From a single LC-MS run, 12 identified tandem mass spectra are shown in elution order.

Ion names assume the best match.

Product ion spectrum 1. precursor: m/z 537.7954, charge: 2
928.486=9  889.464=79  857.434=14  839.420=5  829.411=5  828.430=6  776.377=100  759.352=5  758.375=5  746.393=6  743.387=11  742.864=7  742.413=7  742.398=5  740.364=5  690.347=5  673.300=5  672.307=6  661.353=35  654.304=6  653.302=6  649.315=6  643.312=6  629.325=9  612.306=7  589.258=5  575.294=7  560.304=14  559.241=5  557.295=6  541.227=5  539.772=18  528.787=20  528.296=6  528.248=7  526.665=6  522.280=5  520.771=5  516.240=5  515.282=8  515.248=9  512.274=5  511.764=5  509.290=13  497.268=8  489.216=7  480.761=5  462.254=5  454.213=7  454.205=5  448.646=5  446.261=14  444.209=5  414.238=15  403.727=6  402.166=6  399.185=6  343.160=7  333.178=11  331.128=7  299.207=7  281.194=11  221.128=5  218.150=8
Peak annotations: 776.377 [y7], 889.464 [y8], 661.353 [y6], 528.787 [parent-H2O^2+], 414.238 [b4], 560.304 [y5], 446.261 [y4], 857.434 [b8], 509.290 [y9^2+], 333.178 [y3], 281.194 [b3-H2O], 928.486 [b9], 629.325 [b6], 515.282 [b5], 218.150 [y2], 497.268 [b5-H2O], 331.128 [int DTN], 612.306 [b6-NH3], 299.207 [b3], 343.160 [int NLD], 742.413 [b7], 444.209 [int IDTN], 759.352 [y7-NH3], 758.375 [y7-H2O], 839.420 [b8-H2O]
Peptide candidates:
1. GKIDTNLDAK, 99%
Elemental formula: C45H79N13O17
Theoretical neutral mass: 1073.5717 Da
Matched intensity: 64%
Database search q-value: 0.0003

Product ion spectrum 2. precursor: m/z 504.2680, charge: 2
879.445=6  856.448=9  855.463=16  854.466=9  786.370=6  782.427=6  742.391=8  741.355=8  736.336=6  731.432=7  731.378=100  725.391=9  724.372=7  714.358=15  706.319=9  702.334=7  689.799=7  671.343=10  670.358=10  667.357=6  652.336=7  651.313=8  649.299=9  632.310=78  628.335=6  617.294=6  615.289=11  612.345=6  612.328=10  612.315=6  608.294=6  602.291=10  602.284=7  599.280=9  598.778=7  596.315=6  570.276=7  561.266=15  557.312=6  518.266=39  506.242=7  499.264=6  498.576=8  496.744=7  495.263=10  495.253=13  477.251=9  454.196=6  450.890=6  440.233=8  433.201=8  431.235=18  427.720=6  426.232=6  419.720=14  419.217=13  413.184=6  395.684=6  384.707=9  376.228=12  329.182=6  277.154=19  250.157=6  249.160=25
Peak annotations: 731.378 [y8], 632.310 [y7], 518.266 [y6], 249.160 [a2], 277.154 [b2], 431.235 [y5], 714.358 [y8-NH3], 615.289 [y7-NH3], 495.263 [parent-H2O^2+], 617.294 [b6-NH3]
Peptide candidates:
1. YIVNSGGAAR, 90%
Elemental formula: C43H70N14O14
Theoretical neutral mass: 1006.5196 Da
Matched intensity: 43%
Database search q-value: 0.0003

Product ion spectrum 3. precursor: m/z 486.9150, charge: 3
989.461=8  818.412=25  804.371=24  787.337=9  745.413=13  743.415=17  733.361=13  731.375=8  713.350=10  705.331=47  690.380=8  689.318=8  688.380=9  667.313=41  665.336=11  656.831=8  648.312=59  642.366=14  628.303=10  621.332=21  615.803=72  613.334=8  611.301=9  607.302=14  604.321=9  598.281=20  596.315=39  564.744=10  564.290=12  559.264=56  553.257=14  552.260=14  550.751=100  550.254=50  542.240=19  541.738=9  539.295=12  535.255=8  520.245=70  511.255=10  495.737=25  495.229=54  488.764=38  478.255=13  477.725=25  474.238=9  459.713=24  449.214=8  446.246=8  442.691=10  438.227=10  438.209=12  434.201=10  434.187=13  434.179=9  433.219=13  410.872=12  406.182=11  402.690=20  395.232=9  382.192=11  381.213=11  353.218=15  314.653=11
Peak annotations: 550.751 [y10-NH3^2+], 615.803 [y11^2+], 520.245 [y5], 559.264 [y10^2+], 495.229 [y9^2+], 550.254 [y10-H2O^2+], 667.313 [y6], 804.371 [y7], 459.713 [y8^2+], 402.690 [y7^2+], 433.219 [y4], 410.872 [y11^3+], 665.336 [y12^2+], 787.337 [y7-NH3], 656.831 [y12-NH3^2+], 989.461 [y9]
Peptide candidates:
1. EVIQANHFSNGSR, 90%
Elemental formula: C61H95N21O21
Theoretical neutral mass: 1457.7011 Da
Matched intensity: 44%
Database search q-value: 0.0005

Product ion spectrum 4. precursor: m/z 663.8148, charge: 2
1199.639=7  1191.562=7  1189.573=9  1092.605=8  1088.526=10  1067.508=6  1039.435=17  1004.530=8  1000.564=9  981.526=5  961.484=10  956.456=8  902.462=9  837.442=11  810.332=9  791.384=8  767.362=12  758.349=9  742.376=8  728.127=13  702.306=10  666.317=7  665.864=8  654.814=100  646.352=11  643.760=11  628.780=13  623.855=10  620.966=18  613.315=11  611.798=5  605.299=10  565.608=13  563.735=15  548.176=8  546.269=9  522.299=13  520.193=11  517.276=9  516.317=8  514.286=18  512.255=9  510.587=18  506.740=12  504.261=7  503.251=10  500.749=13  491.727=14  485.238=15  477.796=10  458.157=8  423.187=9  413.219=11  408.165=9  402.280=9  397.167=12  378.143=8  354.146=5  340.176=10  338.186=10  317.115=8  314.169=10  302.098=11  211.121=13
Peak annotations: 654.814 [parent-H2O^2+], 1039.435 [b9], 211.121 [a2], 1088.526 [y9], 902.462 [y7], 1189.573 [y10], 516.317 [y4], 354.146 [b3]
Peptide candidates:
1. HTDAQEELDIR, 99%
Elemental formula: C54H87N17O22
Theoretical neutral mass: 1325.6212 Da
Matched intensity: 23%
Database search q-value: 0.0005

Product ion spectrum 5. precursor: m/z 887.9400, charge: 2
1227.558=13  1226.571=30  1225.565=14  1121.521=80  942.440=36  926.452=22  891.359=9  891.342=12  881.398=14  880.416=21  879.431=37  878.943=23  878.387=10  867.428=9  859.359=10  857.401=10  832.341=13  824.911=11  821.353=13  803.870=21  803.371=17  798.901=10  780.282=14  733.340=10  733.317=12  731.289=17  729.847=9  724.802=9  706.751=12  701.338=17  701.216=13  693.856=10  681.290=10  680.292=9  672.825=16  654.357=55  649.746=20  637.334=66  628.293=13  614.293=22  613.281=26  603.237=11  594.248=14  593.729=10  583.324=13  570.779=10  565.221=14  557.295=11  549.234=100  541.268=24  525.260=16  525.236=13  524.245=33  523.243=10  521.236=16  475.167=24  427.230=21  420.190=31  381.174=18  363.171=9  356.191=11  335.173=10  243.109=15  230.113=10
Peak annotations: 1121.521 [y11], 637.334 [b6-NH3], 654.357 [b6], 879.431 [parent-NH3^2+], 524.245 [b5-NH3], 541.268 [b5], 427.230 [b4], 701.338 [y14-H2O^2+], 243.109 [b2], 356.191 [b3]
Peptide candidates:
1. QNIANLPAGNDYSQAAK, 90%
Elemental formula: C75H119N23O27
Theoretical neutral mass: 1773.8646 Da
Matched intensity: 29%
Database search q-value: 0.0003

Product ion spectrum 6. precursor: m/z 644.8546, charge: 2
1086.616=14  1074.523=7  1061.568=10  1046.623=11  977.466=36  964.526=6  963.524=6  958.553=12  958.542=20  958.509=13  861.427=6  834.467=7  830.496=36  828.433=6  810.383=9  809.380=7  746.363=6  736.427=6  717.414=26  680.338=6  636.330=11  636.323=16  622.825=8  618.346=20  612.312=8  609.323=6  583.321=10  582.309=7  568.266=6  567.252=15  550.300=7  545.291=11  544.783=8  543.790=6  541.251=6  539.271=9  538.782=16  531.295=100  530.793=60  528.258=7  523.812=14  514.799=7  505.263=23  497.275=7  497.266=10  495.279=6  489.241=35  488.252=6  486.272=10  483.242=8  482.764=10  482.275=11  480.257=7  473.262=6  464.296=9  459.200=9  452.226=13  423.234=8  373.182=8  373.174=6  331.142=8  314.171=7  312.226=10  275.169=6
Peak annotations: 830.496 [y8], 717.414 [y7], 505.263 [y5], 618.346 [y6], 1086.616 [y11], 958.553 [y9], 636.330 [parent-NH3^2+], 459.200 [b5], 331.142 [b4], 275.169 [y3], 609.323 [y12^2+]
Peptide candidates:
1. AMGAQLVLTEGAK, 99%
Elemental formula: C55H97N15O18S
Theoretical neutral mass: 1287.6857 Da
Matched intensity: 21%
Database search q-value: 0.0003
Species: Phocaeicola dorei

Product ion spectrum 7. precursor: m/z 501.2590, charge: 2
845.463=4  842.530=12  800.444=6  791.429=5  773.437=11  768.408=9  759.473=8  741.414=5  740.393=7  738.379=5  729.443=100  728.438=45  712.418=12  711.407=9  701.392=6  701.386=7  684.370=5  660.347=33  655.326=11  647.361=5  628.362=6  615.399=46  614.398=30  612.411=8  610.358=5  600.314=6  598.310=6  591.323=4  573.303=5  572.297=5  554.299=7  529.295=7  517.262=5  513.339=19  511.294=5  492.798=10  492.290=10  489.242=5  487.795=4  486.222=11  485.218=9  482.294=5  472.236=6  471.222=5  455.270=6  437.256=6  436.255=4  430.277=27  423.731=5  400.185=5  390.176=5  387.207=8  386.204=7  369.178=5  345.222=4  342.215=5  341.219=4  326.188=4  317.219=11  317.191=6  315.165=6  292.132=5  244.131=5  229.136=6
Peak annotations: 660.347 [y5], 773.437 [y6], 345.222 [y3]
Peptide candidates:
1. NNIWEAVR, 90%
Elemental formula: C44H68N14O13
Theoretical neutral mass: 1000.5090 Da
Matched intensity: 7%
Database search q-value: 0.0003
Probable co-eluting peptide: ASINLALAAR [z=2] - 317.191 [y3], 386.204 [b4], 430.277 [y4], 614.398 [y6], 728.438 [y7]

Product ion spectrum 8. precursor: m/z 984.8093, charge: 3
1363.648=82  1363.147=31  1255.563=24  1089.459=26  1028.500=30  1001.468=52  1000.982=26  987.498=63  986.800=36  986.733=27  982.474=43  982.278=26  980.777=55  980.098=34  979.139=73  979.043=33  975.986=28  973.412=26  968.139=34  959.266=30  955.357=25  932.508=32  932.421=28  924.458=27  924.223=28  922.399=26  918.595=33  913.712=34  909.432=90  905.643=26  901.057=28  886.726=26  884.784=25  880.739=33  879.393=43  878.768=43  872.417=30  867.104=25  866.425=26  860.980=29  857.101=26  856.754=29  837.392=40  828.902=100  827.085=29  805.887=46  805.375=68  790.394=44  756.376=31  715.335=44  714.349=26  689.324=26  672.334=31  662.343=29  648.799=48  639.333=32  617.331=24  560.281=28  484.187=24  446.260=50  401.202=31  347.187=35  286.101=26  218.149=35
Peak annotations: 1363.648 [y24^2+ isotope], 979.139 [parent-NH3^3+], 805.375 [y14^2+], 1001.468 [b9], 446.260 [y4], 648.799 [y11^2+], 790.394 [y7], 218.149 [y2], 347.187 [y3], 1363.147 [y24^2+], 662.343 [y6]
Peptide candidates:
1. NIPAYEQANTQLNQASQQYQSEVEAK, 90%
Elemental formula: C125H194N36O47
Theoretical neutral mass: 2951.3897 Da
Matched intensity: 23%
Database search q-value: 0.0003

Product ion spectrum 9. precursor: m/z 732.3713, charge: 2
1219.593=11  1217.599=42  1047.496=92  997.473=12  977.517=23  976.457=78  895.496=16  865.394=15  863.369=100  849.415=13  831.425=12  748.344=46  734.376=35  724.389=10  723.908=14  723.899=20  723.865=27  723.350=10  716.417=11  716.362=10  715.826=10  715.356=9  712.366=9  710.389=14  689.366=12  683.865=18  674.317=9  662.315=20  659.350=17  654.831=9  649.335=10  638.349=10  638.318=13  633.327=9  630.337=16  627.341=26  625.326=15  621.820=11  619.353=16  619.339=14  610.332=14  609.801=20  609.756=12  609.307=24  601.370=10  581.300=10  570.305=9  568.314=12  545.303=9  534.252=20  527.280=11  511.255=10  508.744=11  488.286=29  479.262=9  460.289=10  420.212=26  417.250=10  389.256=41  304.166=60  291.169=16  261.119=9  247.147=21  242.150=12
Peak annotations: 863.369 [y8], 1047.496 [y10], 976.457 [y9], 304.166 [b3], 748.344 [y7], 1217.599 [y12], 389.256 [a4], 488.286 [b5], 723.865 [parent-NH3^2+], 420.212 [y4], 609.307 [y12^2+], 247.147 [b2], 534.252 [y5], 291.169 [y3], 831.425 [b8], 242.150 [int GLA], 417.250 [b4], 460.289 [a5], 601.370 [b6], 633.327 [y6]
Peptide candidates:
1. FVGLALDDVNESGK, 99%
Elemental formula: C64H102N16O23
Theoretical neutral mass: 1462.7304 Da
Matched intensity: 54%
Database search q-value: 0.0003
Species: Phocaeicola dorei

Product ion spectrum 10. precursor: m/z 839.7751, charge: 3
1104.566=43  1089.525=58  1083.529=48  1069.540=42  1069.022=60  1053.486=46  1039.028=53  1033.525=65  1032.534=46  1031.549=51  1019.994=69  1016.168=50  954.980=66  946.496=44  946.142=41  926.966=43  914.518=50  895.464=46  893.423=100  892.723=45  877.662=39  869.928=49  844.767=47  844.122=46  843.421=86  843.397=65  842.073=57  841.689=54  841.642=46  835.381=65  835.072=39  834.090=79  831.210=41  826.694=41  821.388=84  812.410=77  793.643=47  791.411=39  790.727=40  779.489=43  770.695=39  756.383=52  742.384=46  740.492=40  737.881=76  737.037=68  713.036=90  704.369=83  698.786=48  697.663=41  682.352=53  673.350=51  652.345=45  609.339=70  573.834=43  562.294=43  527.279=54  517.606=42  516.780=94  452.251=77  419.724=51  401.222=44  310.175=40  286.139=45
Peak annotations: 704.369 [b6], 834.090 [parent-NH3^3+], 452.251 [y4], 812.410 [b14^2+], 737.881 [y13^2+], 1033.525 [b18^2+], 1031.549 [y9], 914.518 [b8], 869.928 [b15^2+], 401.222 [b7^2+], 1104.566 [b20^2+], 310.175 [y2]
Peptide candidates:
1. RFAVTEPLESDQLHDITIAAYK, 90%
Elemental formula: C113H177N29O36
Theoretical neutral mass: 2516.2911 Da
Matched intensity: 21%
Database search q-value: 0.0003
Species: Phocaeicola dorei

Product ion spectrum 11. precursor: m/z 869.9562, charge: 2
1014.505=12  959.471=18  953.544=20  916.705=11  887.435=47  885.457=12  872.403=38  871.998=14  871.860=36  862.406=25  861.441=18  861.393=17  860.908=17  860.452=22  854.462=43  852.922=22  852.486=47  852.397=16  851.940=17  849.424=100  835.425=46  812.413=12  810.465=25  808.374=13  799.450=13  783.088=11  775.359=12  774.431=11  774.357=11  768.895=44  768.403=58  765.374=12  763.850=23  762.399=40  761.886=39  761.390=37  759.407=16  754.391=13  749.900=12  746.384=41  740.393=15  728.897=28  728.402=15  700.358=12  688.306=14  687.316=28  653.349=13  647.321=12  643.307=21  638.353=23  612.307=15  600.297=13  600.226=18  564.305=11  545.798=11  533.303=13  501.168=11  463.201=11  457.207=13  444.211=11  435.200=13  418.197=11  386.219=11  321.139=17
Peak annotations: 854.462 [y8], 687.316 [b6], 953.544 [y9], 861.441 [parent-NH3^2+], 457.207 [b4], 885.457 [b8]
Peptide candidates:
1. NNIDMVVVGPEDPLVK, 90%
Elemental formula: C76H127N19O25S
Theoretical neutral mass: 1737.8971 Da
Matched intensity: 10%
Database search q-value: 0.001
Species: Phocaeicola dorei

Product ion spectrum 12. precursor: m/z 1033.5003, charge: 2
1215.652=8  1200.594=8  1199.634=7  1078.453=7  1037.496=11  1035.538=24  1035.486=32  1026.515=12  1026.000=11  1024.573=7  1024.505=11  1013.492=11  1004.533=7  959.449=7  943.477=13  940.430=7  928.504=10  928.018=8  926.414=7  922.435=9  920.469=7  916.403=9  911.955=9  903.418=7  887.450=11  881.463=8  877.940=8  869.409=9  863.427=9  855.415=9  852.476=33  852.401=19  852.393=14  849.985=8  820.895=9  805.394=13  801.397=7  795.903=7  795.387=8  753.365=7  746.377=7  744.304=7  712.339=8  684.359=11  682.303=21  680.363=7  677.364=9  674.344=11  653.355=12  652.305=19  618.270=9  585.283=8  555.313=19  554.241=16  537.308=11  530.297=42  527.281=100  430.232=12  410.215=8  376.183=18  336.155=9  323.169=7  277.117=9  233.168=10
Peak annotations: 682.303 [y5], 652.305 [b5], 376.183 [b3], 554.241 [y4], 1024.505 [parent-H2O^2+], 1037.496 [b9], 277.117 [b2], 795.387 [y6], 940.430 [y7-H2O]
Peptide candidates:
1. FEVFESGQIAYLQYDEK, 90%
Elemental formula: C96H136N20O31
Theoretical neutral mass: 2064.9680 Da
Matched intensity: 15%
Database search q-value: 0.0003

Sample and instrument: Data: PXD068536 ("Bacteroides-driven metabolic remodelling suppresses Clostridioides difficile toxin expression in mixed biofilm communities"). Taxon: Phocaeicola dorei CL02T00C15. The study asks how Bacteroides species change Clostridioides difficile toxin expression in mixed biofilms. Proteomics compares Phocaeicola (Bacteroides) dorei biofilms grown alone with biofilms co-cultured with C. difficile, three biological replicates each. The proteins had been digested by trypsin. Acquisition was done on timsTOF Pro.